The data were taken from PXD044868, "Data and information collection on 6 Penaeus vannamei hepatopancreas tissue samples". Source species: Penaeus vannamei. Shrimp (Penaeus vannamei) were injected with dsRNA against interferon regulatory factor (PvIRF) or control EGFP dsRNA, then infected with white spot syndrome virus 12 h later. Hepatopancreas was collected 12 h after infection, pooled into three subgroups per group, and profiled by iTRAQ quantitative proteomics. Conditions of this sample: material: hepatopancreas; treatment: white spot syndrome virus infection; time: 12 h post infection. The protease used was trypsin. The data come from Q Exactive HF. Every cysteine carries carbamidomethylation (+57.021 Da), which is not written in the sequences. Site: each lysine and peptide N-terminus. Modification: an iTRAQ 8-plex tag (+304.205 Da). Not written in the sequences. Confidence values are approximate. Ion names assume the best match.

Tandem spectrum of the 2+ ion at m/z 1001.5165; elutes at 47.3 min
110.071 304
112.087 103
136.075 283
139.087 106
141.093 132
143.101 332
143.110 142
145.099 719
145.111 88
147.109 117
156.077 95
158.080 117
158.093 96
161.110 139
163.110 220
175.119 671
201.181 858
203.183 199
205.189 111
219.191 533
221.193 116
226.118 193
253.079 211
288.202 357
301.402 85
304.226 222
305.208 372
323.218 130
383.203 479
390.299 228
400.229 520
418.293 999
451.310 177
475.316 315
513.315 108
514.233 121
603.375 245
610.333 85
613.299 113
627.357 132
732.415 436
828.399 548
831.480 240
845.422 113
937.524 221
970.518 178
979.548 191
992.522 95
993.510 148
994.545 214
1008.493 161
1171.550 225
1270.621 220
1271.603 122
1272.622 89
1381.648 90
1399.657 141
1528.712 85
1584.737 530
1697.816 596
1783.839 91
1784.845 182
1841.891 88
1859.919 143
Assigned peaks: 175.119 is y1 +R; 400.229 is y3 +PQ; 513.315 is y4 +L; 627.357 is y5 +N; 845.422 is y6 +W(+31.99); 1008.493 is y7 +Y; 1171.550 is y8 +Y; 1270.621 is y9 +V; 1399.657 is y10 +E; 1584.737 is y12 +GQ; 418.293 is b1 +L; 475.316 is b2 +G; 603.375 is b3 +Q; 732.415 is b4 +E; 831.480 is b5 +V; 994.545 is b6 +Y; 158.093 is y1-NH3; 383.203 is y3-NH3; 610.333 is y5-NH3; 828.399 is y6-NH3; 1381.648 is y10-H2O; 390.299 is a1; 992.522 is parent-H2O²⁺; 226.118 is int. PQ; 112.087 is imm. R-NH3; 136.075 is imm. Y
Best hit: LGQEVYYW(+31.99)NLPQR (90%)
PTMs: dioxidation on W8 | Molecular formula: C85[13C]7H136N23[15N]O26 | Calculated mass: 2001.0263 Da | Error: -3.9 ppm | Explained intensity: 48% | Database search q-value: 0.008